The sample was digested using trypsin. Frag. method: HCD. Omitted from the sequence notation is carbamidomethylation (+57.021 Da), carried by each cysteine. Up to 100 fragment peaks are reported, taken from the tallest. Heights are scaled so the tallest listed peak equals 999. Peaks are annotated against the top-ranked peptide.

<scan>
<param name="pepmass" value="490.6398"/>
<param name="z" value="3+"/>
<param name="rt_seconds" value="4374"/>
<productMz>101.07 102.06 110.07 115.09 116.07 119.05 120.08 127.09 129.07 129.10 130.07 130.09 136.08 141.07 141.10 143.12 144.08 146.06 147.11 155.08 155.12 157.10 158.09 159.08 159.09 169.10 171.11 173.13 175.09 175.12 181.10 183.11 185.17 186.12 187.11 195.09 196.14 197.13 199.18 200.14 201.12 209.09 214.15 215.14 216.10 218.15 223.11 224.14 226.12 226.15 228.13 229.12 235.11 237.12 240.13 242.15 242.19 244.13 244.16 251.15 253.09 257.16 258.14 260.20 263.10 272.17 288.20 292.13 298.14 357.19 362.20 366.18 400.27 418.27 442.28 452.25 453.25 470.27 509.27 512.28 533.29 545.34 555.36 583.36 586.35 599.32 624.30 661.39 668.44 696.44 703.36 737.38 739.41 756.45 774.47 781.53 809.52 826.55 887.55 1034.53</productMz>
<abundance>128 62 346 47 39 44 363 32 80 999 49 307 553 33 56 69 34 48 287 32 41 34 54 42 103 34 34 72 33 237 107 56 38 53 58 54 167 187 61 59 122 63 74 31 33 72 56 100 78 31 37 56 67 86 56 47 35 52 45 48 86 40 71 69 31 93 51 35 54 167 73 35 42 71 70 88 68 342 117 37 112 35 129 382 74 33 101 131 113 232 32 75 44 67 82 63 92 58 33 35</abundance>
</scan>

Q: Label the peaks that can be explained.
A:
ion	m/z
y1 +K	147.11
y2 +A	218.15
y4 +SL	418.27
y5 +D	533.29
y6 +K	661.39
y7 +L	774.47
b3 +RAE	357.19
b4 +L	470.27
b5 +I	583.36
b6 +L	696.44
b7 +L	809.52
y1-H2O	129.10
y1-NH3	130.09
y2-H2O	200.14
y2-NH3	201.12
y5-H2O^2	258.14
y7-H2O	756.45
b4-NH3	453.25
a4	442.28
a5	555.36
a6	668.44
a7	781.53
Imm-E	102.06

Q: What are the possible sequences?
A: RAELILLKDSLAK - confident

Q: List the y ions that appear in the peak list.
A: y1, y2, y4, y5, y6 and y7.

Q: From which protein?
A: GRIP and coiled-coil domain-containing protein 2 (GCC2, Q8IWJ2), residues 922 to 934.

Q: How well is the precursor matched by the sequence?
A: Computed m/z 490.6398, giving -0.1 ppm error.

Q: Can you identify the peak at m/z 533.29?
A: m/z 533.29 represents y5, namely the last 5 residues (DSLAK), charge 1+.